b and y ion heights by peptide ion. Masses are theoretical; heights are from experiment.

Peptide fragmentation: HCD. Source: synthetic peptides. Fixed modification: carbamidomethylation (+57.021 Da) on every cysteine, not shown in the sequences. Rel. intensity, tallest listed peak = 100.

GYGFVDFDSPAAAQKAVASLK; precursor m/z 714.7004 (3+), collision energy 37
147.113 32 y1
221.092 83 b2
260.197 18 y2
278.114 100 b3
347.229 26 y3
418.266 30 y4
425.182 10 b4
458.285 4 y9++
493.803 10 y10++
517.334 15 y5
524.250 1 b5
529.322 8 y11++
577.848 63 y12++
588.372 24 y6
621.364 34 y13++
678.878 10 y14++
716.466 20 y7
752.412 10 y15++
809.925 12 y16++
844.525 16 y8
859.460 4 y17++
915.562 33 y9
961.505 2 y19++
986.599 23 y10
1057.636 14 y11
1154.689 42 y12
1241.721 10 y13
1356.748 8 y14
1618.844 2 y16

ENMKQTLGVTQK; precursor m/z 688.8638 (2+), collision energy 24
147.113 22 y1
244.093 38 b2
275.171 16 y2
375.133 26 b3
376.219 65 y3
501.801 16 y9++
532.309 45 y5
567.321 40 y10++
624.342 49 y11++
631.287 17 b5
645.393 32 y6
746.441 40 y7
845.419 27 b7
874.499 100 y8
1001.508 28 b9
1002.594 42 y9
1102.556 32 b10
1133.635 16 y10
1230.615 24 b11

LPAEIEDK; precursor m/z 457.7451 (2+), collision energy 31
147.113 28 y1
211.144 11 b2
262.140 12 y2
282.181 2 b3
391.182 6 y3
401.203 100 y7++
411.224 6 b4
504.266 8 y4
633.309 13 y5
704.346 36 y6
801.399 31 y7

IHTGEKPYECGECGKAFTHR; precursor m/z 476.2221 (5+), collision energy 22
175.119 8 y1
207.116 3 y3++
251.150 74 b2
312.178 9 y2
316.169 5 y5++
326.164 20 y8+++
352.198 10 b3
388.186 3 y10+++
408.727 22 y7++
409.219 11 b4
413.226 8 y3
441.529 12 y11+++
463.740 7 b8++
467.875 4 b12+++
488.743 100 y8++
553.264 13 y9++
560.294 7 y4
571.249 19 y14+++
581.775 37 y10++
608.277 14 b10++
631.331 5 y5
636.788 22 b11++
655.626 5 b17+++
656.961 11 y16+++
661.790 18 y11++
666.357 7 b6
675.968 26 y17+++
701.309 12 b12++

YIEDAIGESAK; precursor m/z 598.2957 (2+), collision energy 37
147.113 26 y1
218.150 22 y2
277.155 43 b2
302.669 1 y6++
305.182 86 y3
406.197 2 b3
434.225 18 y4
491.246 100 y5
521.224 2 b4
592.261 1 b5
604.330 30 y6
675.367 31 y7
790.394 28 y8
919.437 65 y9
1032.521 9 y10